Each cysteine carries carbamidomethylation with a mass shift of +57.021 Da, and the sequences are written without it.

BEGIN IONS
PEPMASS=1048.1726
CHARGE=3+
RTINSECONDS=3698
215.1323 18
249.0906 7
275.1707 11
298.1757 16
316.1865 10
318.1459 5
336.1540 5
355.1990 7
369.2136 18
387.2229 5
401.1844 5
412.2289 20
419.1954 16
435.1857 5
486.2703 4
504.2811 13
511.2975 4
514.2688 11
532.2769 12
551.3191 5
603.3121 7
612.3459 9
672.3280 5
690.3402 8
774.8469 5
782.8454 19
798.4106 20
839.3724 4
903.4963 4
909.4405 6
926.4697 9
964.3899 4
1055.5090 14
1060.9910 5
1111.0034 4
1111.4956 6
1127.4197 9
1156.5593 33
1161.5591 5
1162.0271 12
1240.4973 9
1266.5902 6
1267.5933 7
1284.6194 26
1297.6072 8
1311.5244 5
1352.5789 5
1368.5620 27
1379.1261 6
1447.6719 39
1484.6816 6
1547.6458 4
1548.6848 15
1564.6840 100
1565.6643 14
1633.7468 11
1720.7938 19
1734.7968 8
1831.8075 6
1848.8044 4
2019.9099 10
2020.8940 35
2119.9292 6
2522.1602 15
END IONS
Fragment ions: y_3 = 275.1707 | y_4 = 412.2289 | y_5 = 511.2975 | y_6 = 612.3459 | y_8 = 798.4106 | y_9 = 926.4697 | y_10 = 1055.5090 | y_11 = 1156.5593 | y_12 = 1284.6194 | y_13 = 1447.6719 | y_14 = 1633.7468 | y_15 = 1720.7938 | y_18 = 2020.8940 | y_19 = 2119.9292 | y_20++ = 1111.0034 | y_23 = 2522.1602 | b_3 = 316.1865 | b_4 = 387.2229 | y_9-NH3 = 909.4405 | y_12-H2O = 1266.5902 | y_12-NH3 = 1267.5933 | y_16-NH3 = 1831.8075 | b_3-H2O = 298.1757 | b_4-H2O = 369.2136 | b_5-H2O = 532.2769 | b_6-H2O = 603.3121 | b_7-H2O = 690.3402 | internal TAY-H2O = 318.1459 | internal TAY = 336.1540 | y_20++ M+1 = 1111.4956
Best match: TLTAYASITTVGDQSWYQTEQGETVHGAK, probability 0.99
PTMs: none
Precursor error: +2.2 ppm
Share of listed intensity explained: 51%
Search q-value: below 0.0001
Organism: Sordaria macrospora
Order not shown by the fragments: T1-T3, Y5-A6, S7-T9, G12-Q14, G22-E23, G27-K29

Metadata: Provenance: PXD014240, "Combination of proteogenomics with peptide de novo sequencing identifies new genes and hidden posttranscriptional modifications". Origin (species): Sordaria macrospora. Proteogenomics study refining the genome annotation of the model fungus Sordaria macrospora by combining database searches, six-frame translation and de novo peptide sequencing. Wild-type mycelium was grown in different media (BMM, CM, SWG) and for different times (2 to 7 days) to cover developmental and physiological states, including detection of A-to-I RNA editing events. Experimental condition: strain: R19027 (wild type); genotype: wild type; genome: PRJNA391581; material: mycelium; time: 7 days; medium: BMM liquid medium; method: trypsin digestion, pH 8. For digestion, trypsin was used.